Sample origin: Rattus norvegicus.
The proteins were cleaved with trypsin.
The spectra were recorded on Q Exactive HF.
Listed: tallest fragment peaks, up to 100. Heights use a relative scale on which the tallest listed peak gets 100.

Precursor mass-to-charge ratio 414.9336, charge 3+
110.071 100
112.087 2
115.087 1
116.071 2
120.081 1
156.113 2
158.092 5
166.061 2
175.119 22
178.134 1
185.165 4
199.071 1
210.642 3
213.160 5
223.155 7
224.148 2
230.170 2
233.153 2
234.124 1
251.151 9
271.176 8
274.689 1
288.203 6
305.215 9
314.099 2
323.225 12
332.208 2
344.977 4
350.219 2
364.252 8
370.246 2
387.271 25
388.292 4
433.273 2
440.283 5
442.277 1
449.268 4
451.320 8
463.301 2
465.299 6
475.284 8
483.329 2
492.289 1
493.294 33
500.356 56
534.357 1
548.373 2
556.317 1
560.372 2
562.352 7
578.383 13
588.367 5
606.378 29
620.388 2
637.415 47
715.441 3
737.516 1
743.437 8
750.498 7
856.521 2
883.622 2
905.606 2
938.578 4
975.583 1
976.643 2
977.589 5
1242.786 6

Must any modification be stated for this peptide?
Yes, the peptide carries a TMTpro tag on the N-terminus.

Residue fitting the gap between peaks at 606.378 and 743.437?
The spacing comes out at 137.059. That corresponds to histidine (H), residue mass 137.059.

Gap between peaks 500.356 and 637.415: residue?
The separation is 137.059, consistent with histidine (H) at residue mass 137.059.

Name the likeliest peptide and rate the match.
{"(tmtpro)-STLHLVLR": 0.99}

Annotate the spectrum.
y1 at 175.119; y2 at 288.203; y3 at 387.271; y4 at 500.356; y5 at 637.415; y6 at 750.498; b2 at 493.294; b3 at 606.378; b4 at 743.437; b5 at 856.521; y1-NH3 at 158.092; y2-NH3 at 271.176; y3-NH3 at 370.246; y4-NH3 at 483.329; y5-NH3 at 620.388; b2-H2O at 475.284; b3-H2O at 588.367; a1 at 364.252; a2 at 465.299; a3 at 578.383; a4 at 715.441; prec at 1242.786; internal-LV-CO at 185.165; internal-LV at 213.160; internal-LH-CO at 223.155; internal-LH at 251.151; internal-HLV at 350.219; internal-LHLV at 463.301; Imm-H at 110.071; Imm-R-NH3 at 112.087; tag ion at 305.215

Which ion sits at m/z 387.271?
At m/z 387.271: y3, corresponding to the last 3 residues (VLR), charge 1+.

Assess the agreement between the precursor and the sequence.
Since the calculated m/z is 414.9333, the error works out to +0.7 ppm.

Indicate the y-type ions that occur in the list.
y1, y2, y3, y4, y5 and y6.

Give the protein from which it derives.
Ubiquitin-ribosomal protein eL40 fusion protein (Uba52, P62986), residues 65 to 72; number of other genes with the same peptide: 15.